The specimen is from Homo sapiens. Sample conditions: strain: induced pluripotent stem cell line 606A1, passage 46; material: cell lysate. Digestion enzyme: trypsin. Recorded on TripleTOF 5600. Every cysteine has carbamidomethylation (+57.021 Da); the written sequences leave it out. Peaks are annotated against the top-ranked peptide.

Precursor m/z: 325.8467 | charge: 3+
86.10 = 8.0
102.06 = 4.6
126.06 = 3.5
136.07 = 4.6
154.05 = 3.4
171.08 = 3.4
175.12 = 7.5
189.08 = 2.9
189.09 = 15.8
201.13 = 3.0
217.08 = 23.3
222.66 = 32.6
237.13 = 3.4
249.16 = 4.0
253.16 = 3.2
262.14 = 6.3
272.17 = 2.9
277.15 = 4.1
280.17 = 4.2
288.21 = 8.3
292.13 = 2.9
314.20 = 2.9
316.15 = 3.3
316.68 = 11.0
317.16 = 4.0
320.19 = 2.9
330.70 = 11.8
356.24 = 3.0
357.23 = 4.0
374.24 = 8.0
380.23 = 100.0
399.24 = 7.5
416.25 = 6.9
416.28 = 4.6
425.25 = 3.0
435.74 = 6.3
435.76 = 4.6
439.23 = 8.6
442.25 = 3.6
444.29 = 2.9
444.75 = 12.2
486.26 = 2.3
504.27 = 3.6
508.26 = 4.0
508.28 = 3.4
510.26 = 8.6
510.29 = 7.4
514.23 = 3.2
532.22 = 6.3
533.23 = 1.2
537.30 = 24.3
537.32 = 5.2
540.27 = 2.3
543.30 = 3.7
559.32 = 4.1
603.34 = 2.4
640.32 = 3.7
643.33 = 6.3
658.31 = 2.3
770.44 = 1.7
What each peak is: 175.12 y1; 222.66 y3^2+; 559.32 y4; 280.17 y4^2+; 330.70 y5^2+; 380.23 y6^2+; 444.75 y7^2+; 217.08 b2; 316.15 b3; 532.22 b5; 314.20 y2-17; 435.74 y7-18^2+; 189.09 a2; 86.10 imm L/I
Matches:
1) SEVTDLRR | 0.99
Calculated monoisotopic mass: 974.5145 Da
Cleavages seen: 6 of 7
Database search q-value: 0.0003
Observed mass: 974.518 Da
Stretches of unproven order: L6-R7